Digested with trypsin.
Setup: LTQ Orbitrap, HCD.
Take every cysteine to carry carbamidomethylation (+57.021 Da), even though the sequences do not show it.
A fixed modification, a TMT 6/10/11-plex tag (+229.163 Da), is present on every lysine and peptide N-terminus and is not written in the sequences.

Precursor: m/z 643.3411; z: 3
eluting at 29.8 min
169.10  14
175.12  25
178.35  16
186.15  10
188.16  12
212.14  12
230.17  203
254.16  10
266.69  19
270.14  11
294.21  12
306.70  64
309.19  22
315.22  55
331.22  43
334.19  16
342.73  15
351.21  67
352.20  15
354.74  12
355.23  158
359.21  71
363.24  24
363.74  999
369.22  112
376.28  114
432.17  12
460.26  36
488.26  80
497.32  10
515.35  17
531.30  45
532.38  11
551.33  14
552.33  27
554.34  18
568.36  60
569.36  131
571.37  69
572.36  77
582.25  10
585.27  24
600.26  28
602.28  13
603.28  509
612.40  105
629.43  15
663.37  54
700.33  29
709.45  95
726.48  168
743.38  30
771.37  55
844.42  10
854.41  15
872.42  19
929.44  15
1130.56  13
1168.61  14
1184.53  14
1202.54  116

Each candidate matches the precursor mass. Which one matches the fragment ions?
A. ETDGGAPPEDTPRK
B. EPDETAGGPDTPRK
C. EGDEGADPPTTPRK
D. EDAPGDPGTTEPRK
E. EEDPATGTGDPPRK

EEDPATGTGDPPRK, listed as E.

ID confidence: 99%
What each peak is: 169.10: internal PA, 230.17: whole tag, 254.16: internal PR, 266.69: y2(2+), 270.14: internal PAT, 306.70: y3-NH3(2+), 315.22: y3(2+), 331.22: a1, 351.21: internal PPR, 355.23: y4-NH3(2+), 359.21: b1, 363.74: y4(2+), 376.28: y1, 460.26: a2, 488.26: b2, 515.35: y2-NH3, 532.38: y2, 585.27: b3-H2O, 603.28: b3, 612.40: y3-NH3, 629.43: y3, 663.37: y11(2+), 700.33: b4, 709.45: y4-NH3, 726.48: y4, 743.38: a5, 771.37: b5, 844.42: a6, 854.41: b6-H2O, 872.42: b6, 929.44: b7, 1184.53: b10-H2O, 1202.54: b10